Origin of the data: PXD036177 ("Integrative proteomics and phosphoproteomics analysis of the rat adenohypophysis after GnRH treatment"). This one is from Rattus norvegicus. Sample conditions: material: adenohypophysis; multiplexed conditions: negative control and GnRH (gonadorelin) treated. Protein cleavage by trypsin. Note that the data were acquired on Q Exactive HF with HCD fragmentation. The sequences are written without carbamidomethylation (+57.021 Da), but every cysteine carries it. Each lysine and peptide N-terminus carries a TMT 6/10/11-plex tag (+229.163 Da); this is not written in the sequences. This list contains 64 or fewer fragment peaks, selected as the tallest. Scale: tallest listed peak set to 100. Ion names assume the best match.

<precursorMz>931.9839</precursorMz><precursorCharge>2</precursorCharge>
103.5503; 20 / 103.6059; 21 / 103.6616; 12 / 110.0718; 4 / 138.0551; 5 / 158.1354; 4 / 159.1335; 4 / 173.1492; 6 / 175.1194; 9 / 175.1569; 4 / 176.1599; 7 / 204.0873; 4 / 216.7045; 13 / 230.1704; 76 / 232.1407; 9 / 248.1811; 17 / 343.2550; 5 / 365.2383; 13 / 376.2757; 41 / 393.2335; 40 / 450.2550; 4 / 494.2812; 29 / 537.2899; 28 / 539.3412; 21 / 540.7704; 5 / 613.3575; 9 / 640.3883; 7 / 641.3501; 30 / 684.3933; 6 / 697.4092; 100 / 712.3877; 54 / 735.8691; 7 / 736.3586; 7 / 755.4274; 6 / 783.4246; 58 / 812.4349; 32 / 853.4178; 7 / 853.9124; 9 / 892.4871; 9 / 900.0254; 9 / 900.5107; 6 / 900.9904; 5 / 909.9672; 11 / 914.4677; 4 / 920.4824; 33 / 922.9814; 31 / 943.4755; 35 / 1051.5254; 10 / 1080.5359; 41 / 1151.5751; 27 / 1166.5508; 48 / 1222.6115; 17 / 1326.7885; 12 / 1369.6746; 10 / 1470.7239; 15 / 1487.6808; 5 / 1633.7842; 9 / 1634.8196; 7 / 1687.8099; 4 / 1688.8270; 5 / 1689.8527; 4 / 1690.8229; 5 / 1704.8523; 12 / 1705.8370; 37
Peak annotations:
mz,ion
110.0718,immonium H
230.1704,whole tag
365.2383,a1
376.2757,y1
393.2335,b1
494.2812,b2
539.3412,y2
540.7704,y7 2+
613.3575,a3
640.3883,y3
641.3501,b3
684.3933,a4
697.4092,y4
712.3877,b4
735.8691,y11 2+
755.4274,a5
783.4246,b5
812.4349,y5
892.4871,a6
920.4824,b6
922.9814,precursor-H2O 2+
943.4755,y6
1051.5254,b7
1080.5359,y7
1151.5751,y8
1166.5508,b8
1222.6115,y9
1369.6746,y10
1470.7239,y11
1487.6808,b11
Best match: YTFAAHMDGTYK
Confidence: 0.99
Theoretical neutral mass: 1861.9439 Da | Error: +5.0 ppm | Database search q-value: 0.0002 | Observed mass: 1861.953 Da